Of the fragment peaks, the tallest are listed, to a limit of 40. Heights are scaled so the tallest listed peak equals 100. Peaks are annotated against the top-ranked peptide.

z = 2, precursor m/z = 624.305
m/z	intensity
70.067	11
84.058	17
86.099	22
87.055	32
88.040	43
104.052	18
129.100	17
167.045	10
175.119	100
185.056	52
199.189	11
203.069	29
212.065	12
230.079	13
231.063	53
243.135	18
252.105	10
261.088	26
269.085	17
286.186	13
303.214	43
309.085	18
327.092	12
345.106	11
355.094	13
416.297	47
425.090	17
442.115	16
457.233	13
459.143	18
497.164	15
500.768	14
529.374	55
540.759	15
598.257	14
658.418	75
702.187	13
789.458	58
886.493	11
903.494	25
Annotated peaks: 86.099 Imm-L/I, 87.055 Imm-N, 88.040 a1, 104.052 Imm-M, 175.119 y1, 203.069 a2, 230.079 int(DN), 231.063 b2, 243.135 int(EI), 261.088 int(ME), 286.186 y2-NH3, 303.214 y2, 327.092 b3-H2O, 345.106 b3, 416.297 y3, 442.115 b4-NH3, 459.143 b4, 500.768 y8-NH3++, 529.374 y4, 658.418 y5, 702.187 b6-NH3, 789.458 y6, 886.493 y7-NH3, 903.494 y7
Ranked matches:
- DDNNMEIIKR: confident
Mods: none
Bonds covered: 8 of 9
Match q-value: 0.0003
Organism: Apis mellifera

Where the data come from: Material from Apis mellifera was analysed. The sample: material: sperm; time: adult male, 2-3 weeks after emergence; method: MudPIT, strong cation exchange then C18, Agilent QTOF. Proteolysis: trypsin.